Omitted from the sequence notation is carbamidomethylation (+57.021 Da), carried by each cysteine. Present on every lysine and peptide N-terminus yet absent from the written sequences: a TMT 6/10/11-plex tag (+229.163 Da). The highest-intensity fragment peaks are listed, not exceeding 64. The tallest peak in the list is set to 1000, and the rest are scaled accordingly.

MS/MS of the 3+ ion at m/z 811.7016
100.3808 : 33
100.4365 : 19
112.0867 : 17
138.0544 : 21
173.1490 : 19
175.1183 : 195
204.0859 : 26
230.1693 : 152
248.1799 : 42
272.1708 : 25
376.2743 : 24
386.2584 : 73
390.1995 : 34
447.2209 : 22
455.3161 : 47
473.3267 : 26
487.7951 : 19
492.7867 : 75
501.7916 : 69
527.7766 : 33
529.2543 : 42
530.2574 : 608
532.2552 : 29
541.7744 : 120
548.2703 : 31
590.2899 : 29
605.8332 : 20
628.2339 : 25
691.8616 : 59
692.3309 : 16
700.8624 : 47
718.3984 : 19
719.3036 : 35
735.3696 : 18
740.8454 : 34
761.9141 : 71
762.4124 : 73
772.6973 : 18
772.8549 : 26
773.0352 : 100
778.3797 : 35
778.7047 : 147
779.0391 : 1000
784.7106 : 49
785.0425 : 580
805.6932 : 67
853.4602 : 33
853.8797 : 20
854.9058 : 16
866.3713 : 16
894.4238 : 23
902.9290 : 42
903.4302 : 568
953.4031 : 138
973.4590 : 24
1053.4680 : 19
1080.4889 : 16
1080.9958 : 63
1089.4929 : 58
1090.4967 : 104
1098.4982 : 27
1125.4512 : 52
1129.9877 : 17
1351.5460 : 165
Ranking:
1) CGT[Phospho]PKPEGDSFGGGGGGSDR	0.99
Theoretical neutral mass: 2432.0833 Da
Matched intensity: 64%
Taxon: Danio rerio
Residues the ladder does not order: P6-E7, G8-D9, G12-D19
Peak labels: y1 175.12; y9 719.30; y10 866.37; y11 953.40; y13 1125.45; y15 1351.55; y16++ 854.91; y17++ 903.43; b1 390.20; b2 447.22; b3 628.23; b5++ 541.77; b9++ 740.85; b19++ 1129.99; y17-H2O++ 894.42; y19-H3PO4++ 973.46; b3-H3PO4 530.26; b5-H3PO4++ 492.79; b7-H3PO4++ 605.83; b9-H3PO4++ 691.86; b10-H3PO4++ 735.37; b19-H3PO4++ 1081.00; p-H3PO4+++ 779.04; p-H2O+++ 805.69; internal PK 455.32; internal PKPEGD 853.46; R-NH3 immonium 112.09; cleaved tag 230.17

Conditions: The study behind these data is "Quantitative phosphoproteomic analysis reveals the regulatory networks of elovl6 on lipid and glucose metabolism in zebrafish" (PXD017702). Source species: Danio rerio. Conditions of this sample: material: liver; extract: IMAC phosphopeptide enrichment; tmt mix: wild type and elovl6 knockout livers. Enzyme used for proteolysis: trypsin. Fragmentation by HCD; spectra measured on Q Exactive Plus.